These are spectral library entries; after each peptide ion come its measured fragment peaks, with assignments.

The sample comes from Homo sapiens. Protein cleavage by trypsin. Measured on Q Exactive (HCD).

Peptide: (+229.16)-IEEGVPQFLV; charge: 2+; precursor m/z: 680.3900
[107.086, 171]
[109.065, 184]
[110.071, 119]
[111.081, 107]
[115.084, 107]
[115.087, 1291]
[116.070, 120]
[120.078, 149]
[120.081, 3332] = imm. F
[121.065, 196]
[123.081, 165]
[135.080, 237]
[136.076, 231]
[137.096, 198]
[137.554, 128]
[137.705, 120]
[140.299, 104]
[141.066, 117]
[147.117, 126]
[149.096, 227]
[151.076, 125]
[153.091, 215]
[155.218, 118]
[159.117, 172]
[163.112, 164]
[165.091, 245]
[173.103, 106]
[175.119, 533]
[176.096, 211]
[177.091, 132]
[178.185, 952]
[178.192, 1234]
[180.253, 111]
[181.086, 149]
[182.081, 149]
[183.102, 185]
[183.193, 112]
[191.772, 141]
[193.123, 196]
[198.124, 897] = PQ-CO internal
[215.139, 205]
[216.695, 117]
[226.119, 5288] = PQ internal
[226.882, 155]
[227.143, 189]
[230.170, 1159] = whole tag
[231.171, 703] = y2
[233.165, 962] = FL-CO internal
[240.098, 457]
[245.181, 126]
[247.361, 143]
[248.181, 413]
[261.160, 265] = FL internal
[262.184, 144]
[263.192, 219]
[282.145, 487]
[297.119, 1105]
[315.260, 648] = a1
[325.187, 225] = VPQ internal
[328.166, 368]
[343.255, 875] = b1
[345.193, 336]
[353.183, 445]
[368.157, 853]
[373.187, 1811] = PQF internal
[376.277, 204]
[389.250, 256]
[419.221, 496]
[458.277, 187]
[462.792, 139]
[472.298, 936] = b2
[573.345, 441] = a3
[575.294, 669]
[601.341, 1289] = b3
[630.369, 248] = a4
[637.724, 166]
[658.362, 6865] = b4
[662.357, 202]
[662.395, 220]
[667.341, 275]
[729.436, 3977] = a5
[739.420, 367] = b5-H2O
[757.431, 9999] = b5
[766.409, 422]
[879.496, 464]
[954.547, 604] = a7
[982.543, 2077] = b7
[992.572, 195]
[1101.615, 246] = a8
[1102.373, 178]
[1116.419, 147]
[1129.609, 371] = b8
[1201.587, 229]
[1205.595, 273]
[1219.660, 155]
[1310.165, 161]
Estimated confidence: 99%

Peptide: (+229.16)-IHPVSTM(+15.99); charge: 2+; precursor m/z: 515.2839
[110.071, 513] = imm. H
[136.076, 186]
[143.082, 107]
[149.027, 170]
[158.093, 167]
[161.092, 195] = ST-CO internal
[166.053, 3418] = y1
[169.134, 1678] = PV-CO internal
[171.076, 103] = ST-H2O internal
[173.150, 128]
[175.119, 360]
[176.160, 136]
[178.184, 495]
[178.191, 1749]
[185.092, 556]
[187.108, 110] = VS internal
[189.087, 158] = ST internal
[197.129, 352] = PV internal
[203.103, 306] = y2-CH4SO
[226.663, 396]
[230.170, 1444] = whole tag
[235.119, 203] = HP internal
[240.661, 592]
[247.197, 116]
[248.181, 399]
[249.090, 270] = y2-H2O
[266.150, 341] = PVS-H2O internal
[267.101, 1304] = y2
[272.125, 186]
[284.161, 471] = PVS internal
[288.181, 108]
[289.187, 705]
[315.260, 1406] = a1
[316.177, 251]
[318.112, 355]
[324.724, 4860]
[334.189, 201] = HPV internal
[336.123, 369] = y3-H2O
[338.722, 509] = b4++
[343.255, 2863] = b1
[349.187, 114]
[354.133, 452] = y3
[367.198, 167]
[373.232, 778] = b5-H2O++
[382.237, 405] = b5++
[390.753, 109]
[414.750, 118]
[416.234, 204]
[418.313, 101]
[423.757, 138] = b6-H2O++
[426.247, 105]
[433.299, 129]
[436.325, 230]
[452.319, 1316] = a2
[468.278, 166]
[474.280, 222]
[479.799, 296]
[480.314, 9999] = b2
[483.267, 149]
[486.256, 140] = y5-CH4SO
[493.806, 603]
[501.290, 133]
[506.795, 228]
[532.245, 111] = y5-H2O
[533.377, 110]
[550.256, 228] = y5
[577.367, 646] = b3
[598.341, 194]
[648.440, 917] = a4
[676.436, 1091] = b4
[735.474, 148] = a5
[745.457, 432] = b5-H2O
[763.469, 235] = b5
[846.508, 114] = b6-H2O
[852.838, 101]
Estimated confidence: 99%

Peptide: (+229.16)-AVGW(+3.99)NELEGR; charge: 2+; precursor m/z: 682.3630
[112.087, 684] = imm. R-NH3
[115.087, 492]
[116.071, 368]
[133.043, 363]
[136.076, 403]
[158.092, 1810] = y1-NH3
[172.108, 394]
[173.150, 648]
[175.119, 5020] = y1
[176.160, 905]
[178.187, 2553]
[186.153, 954]
[188.160, 854]
[215.114, 649] = y2-NH3
[230.170, 9999] = whole tag
[232.141, 4326] = y2
[242.150, 358]
[244.093, 525]
[248.181, 357]
[259.197, 374]
[273.213, 2219] = a1
[287.192, 1779]
[301.208, 4367] = b1
[303.224, 446]
[326.146, 658]
[329.239, 452]
[331.219, 716]
[344.156, 363] = y3-NH3
[349.229, 1139]
[355.234, 387]
[357.177, 364] = NEL internal
[361.183, 496] = y3
[372.282, 691] = a2
[374.260, 627]
[376.276, 859]
[400.276, 1613] = b2
[402.256, 494]
[422.261, 1435]
[433.298, 1505]
[442.212, 474]
[446.246, 3912]
[447.166, 682]
[450.256, 1330]
[457.298, 861] = b3
[474.267, 1820] = y4
[474.324, 2200]
[504.335, 1949]
[517.283, 4976]
[538.263, 984]
[559.329, 1073]
[603.310, 423] = y5
[616.351, 2070]
[617.420, 1162]
[618.346, 1127]
[647.373, 1398] = b4
[660.882, 2133]
[672.415, 653]
[673.361, 424] = precursor-H2O++
[673.408, 431]
[673.869, 728]
[700.327, 374] = y6-NH3
[717.353, 513] = y6
[719.396, 466]
[746.397, 364]
[747.392, 3274]
[748.460, 1367]
[749.386, 1151]
[761.416, 1780] = b5
[800.474, 598]
[801.476, 743]
[817.435, 360]
[820.424, 921]
[847.529, 1135]
[860.476, 1572]
[862.464, 1264] = a6
[890.401, 1329] = y7-NH3
[890.458, 2965] = b6
[914.489, 2051]
[917.487, 2124]
[918.491, 5000]
[931.513, 778]
[964.449, 2057] = y8
[975.546, 509] = a7
[987.512, 472]
[1003.543, 1071] = b7
[1033.517, 1065]
[1063.517, 1990] = y9
[1063.603, 467]
[1077.553, 359]
[1132.581, 806] = b8
[1134.559, 2124]
[1188.570, 1037]
[1189.597, 394] = b9
[1191.588, 575]
[1205.595, 6536]
[1205.679, 617]
[1207.614, 409]
[1208.607, 3484]
[1208.680, 379]
[1209.687, 557]
Estimated confidence: 90%